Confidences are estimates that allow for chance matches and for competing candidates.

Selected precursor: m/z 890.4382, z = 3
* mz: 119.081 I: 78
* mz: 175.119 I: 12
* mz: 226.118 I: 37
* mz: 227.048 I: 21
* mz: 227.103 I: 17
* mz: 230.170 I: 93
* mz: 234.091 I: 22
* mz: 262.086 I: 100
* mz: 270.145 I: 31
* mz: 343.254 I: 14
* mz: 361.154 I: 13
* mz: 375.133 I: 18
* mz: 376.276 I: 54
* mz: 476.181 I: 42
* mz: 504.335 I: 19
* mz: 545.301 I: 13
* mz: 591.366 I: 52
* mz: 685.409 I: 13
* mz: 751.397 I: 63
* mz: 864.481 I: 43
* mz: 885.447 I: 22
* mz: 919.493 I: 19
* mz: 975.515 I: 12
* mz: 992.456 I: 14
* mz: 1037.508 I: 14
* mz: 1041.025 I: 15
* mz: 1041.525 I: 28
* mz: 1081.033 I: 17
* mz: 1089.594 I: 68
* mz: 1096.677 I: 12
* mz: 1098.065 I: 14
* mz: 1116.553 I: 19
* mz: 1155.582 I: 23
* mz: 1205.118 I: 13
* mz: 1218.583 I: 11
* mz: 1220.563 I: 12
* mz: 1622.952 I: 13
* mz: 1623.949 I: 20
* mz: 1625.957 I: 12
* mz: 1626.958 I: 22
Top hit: TC[Carbamidomethyl]VDIDEC[Carbamidomethyl]K[TMT6plex]ETPQLC[Carbamidomethyl]SQK[TMT6plex] (99%)
Modified residues: carbamidomethylation on C2, carbamidomethylation on C8, a TMT 6/10/11-plex tag on K9, carbamidomethylation on C15 and a TMT 6/10/11-plex tag on K18 | Calculated monoisotopic mass: 2668.2912 Da | Bonds covered: 10 of 17 | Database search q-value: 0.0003 | Protein match: Low-density lipoprotein receptor-related protein 2 (Lrp2, A2ARV4) | Position in protein: 3151-3168 | Species: Mus musculus | Residues the ladder does not order: T1-C2, D6-T11, P12-Q13
Interpreted peaks: {"int(PQ)": 226.118, "intact tag": 230.170, "a2": 234.091, "b2": 262.086, "b3": 361.154, "int(C[Carbamidomethyl]VD)": 375.133, "y1": 376.276, "b4": 476.181, "y2": 504.335, "y7++": 545.301, "y3": 591.366, "int(K[TMT6plex]ETP)": 685.409, "y4": 751.397, "y5": 864.481, "y6-NH3": 975.515, "y13++": 1041.025, "y13++ isotope": 1041.525, "y7": 1089.594}

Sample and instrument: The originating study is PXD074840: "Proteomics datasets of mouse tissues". Sample source (organism): Mus musculus. Recorded for this sample: strain: C57BL/6N; sex: male and female mixed in TMT set. Cleavage enzyme: trypsin. Tandem mass spectra were obtained on Orbitrap Exploris 240 by means of HCD fragmentation.